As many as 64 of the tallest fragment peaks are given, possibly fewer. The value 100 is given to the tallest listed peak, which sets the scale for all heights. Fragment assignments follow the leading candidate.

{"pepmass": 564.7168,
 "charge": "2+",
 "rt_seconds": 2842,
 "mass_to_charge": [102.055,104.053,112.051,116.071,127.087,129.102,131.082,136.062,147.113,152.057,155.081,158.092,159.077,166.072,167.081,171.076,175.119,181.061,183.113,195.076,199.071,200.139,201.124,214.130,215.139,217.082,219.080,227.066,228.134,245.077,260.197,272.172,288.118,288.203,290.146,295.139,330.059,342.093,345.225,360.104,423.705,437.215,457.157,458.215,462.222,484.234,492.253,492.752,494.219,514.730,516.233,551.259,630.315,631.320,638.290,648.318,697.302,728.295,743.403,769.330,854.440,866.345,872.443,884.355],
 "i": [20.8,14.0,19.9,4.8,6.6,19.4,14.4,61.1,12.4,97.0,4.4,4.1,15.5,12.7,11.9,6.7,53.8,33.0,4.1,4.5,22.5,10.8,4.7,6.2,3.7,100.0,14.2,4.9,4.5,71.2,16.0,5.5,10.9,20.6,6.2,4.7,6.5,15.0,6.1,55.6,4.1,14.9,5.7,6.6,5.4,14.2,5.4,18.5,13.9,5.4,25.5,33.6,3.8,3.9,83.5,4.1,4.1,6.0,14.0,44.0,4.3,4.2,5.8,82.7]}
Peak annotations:
| m/z | ion |
|---|---|
| 175.119 | y(1) +R |
| 290.146 | y(2) +D |
| 437.215 | y(3) +F |
| 551.259 | y(4) +N |
| 638.290 | y(5) +S |
| 769.330 | y(6) +M |
| 884.355 | y(7) +D |
| 245.077 | b(2) +DE |
| 360.104 | b(3) +D |
| 158.092 | y(1)-NH3 |
| 866.345 | y(7)-H2O |
| 227.066 | b(2)-H2O |
| 342.093 | b(3)-H2O |
| 217.082 | a(2) |
| 219.080 | int. MS |
| 102.055 | imm. E |
| 104.053 | imm. M |
First choice: DEDMSNFDR (firm, 99%)
Formula: C44H65N13O20S; Error: +0.1 ppm; Share of listed intensity explained: 51%; Precursor neutral mass: 1127.419 Da; Order not shown by the fragments: D1-E2

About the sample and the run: Species of origin: Homo sapiens. Metastatic castration resistant prostate cancer tissues obtained at rapid autopsy were profiled by phosphoproteomics and integrated with mutational and transcriptomic data to infer activated kinases and signaling networks per patient. Patient pathway profiles were compared with prostate cancer cell lines such as 22Rv1. Experimental condition: method: Q Exactive. The technique used to fragment the peptides was HCD.